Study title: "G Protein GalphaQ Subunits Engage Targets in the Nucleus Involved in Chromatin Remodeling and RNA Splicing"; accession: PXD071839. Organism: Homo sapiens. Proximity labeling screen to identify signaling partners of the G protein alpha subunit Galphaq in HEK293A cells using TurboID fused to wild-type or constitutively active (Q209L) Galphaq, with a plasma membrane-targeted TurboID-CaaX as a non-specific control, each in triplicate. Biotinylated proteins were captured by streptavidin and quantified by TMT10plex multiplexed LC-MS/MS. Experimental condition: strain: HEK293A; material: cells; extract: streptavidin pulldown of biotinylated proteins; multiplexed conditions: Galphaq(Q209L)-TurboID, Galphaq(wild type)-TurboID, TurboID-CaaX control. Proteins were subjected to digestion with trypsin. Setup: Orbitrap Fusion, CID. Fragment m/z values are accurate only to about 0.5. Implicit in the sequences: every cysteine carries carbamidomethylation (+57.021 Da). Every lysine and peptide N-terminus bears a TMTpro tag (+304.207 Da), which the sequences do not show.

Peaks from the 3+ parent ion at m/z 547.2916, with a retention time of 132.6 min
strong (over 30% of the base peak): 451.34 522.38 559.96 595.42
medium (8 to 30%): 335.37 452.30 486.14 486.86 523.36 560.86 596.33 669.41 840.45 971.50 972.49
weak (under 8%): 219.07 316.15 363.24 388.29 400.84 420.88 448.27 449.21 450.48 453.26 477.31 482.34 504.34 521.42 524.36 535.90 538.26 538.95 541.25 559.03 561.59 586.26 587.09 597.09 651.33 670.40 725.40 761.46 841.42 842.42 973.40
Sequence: SGFEDMFAK (near certain)
Formula: C62[13C]14H116N12[15N]4O21S
Theoretical neutral mass: 1638.8573 Da
Precursor error: -2.6 ppm
Intensity explained: 83%
Cleavages seen: 5 of 8
Source protein: E3 SUMO-protein ligase RanBP2 (RANBP2, P49792)
Protein's organism: Homo sapiens
Peak annotations: 335.37: y3^2+, 420.88: b5^2+, 451.34: y1, 452.30: y1 iso1, 477.31: b6-H2O^2+, 486.14: b6^2+, 522.38: y2, 523.36: y2 iso1, 559.96: b7^2+, 586.26: b8-H2O^2+, 595.42: b8^2+, 669.41: y3, 670.40: y3 iso1, 725.40: b4, 840.45: b5, 841.42: b5 iso1, 971.50: b6, 972.49: b6 iso1